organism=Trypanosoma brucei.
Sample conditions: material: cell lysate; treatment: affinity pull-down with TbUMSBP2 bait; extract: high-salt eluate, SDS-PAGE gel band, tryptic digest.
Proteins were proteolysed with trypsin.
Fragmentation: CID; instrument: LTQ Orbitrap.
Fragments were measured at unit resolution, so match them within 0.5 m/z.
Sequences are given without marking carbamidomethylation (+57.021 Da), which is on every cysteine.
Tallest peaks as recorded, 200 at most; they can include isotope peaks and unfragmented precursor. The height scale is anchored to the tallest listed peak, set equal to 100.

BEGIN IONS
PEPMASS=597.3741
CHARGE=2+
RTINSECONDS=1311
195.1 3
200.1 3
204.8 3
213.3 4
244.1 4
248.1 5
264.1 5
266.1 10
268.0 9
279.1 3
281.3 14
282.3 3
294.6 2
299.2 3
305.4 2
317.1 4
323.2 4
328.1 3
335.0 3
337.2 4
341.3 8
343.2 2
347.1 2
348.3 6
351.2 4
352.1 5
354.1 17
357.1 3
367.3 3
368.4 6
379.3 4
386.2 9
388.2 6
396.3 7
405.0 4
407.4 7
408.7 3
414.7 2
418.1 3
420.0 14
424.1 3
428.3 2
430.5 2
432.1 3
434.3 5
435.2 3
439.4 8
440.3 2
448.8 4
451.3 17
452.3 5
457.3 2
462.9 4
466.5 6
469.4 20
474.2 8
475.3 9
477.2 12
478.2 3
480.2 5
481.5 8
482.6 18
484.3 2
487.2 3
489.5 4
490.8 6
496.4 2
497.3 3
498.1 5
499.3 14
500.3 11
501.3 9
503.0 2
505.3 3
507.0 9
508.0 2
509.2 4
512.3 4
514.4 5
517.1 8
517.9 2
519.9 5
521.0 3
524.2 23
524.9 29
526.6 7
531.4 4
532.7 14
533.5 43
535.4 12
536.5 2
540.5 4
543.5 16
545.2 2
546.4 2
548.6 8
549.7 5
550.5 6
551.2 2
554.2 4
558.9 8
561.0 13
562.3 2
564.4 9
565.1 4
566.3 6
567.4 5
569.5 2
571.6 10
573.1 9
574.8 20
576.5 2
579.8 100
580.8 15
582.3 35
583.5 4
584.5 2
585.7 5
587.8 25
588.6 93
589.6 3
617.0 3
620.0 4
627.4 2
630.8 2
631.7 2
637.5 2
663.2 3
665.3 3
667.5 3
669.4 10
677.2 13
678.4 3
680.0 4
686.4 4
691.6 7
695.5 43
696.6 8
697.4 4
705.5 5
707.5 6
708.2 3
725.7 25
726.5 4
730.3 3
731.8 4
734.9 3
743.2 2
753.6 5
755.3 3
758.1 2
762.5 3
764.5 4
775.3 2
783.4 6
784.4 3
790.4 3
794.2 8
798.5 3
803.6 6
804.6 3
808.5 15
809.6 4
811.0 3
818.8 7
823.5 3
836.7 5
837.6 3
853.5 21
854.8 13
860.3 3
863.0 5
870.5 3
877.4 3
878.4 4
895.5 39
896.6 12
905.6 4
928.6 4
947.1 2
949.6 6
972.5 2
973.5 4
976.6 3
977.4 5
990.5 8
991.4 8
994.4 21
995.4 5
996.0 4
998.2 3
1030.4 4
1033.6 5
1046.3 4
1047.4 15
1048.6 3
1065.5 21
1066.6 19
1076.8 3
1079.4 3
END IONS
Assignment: KAVSILLQHGK
ID confidence: 0.99
PTMs: none
Intensity explained: 29%
From protein: T-complex protein 1 subunit alpha (Tb11.01.8510, Q381B0)
Measured neutral mass: 1192.734 Da
Order taken from the database: G10-K11
Marked peaks:
y3	341.3
y4	469.4
y5	582.3
y6	695.5
y7	808.5
y8	895.5
y9	994.4
y10	1065.5
y10²⁺	533.5
b2	200.1
b3	299.2
b4	386.2
b5	499.3
b8	853.5
b9	990.5
y4-H2O	451.3
precursor-H2O²⁺	588.6
y4-H2O+i	452.3
y5+i	583.5
y6+i	696.6
y7+i	809.6
y8+i	896.6
y9+i	995.4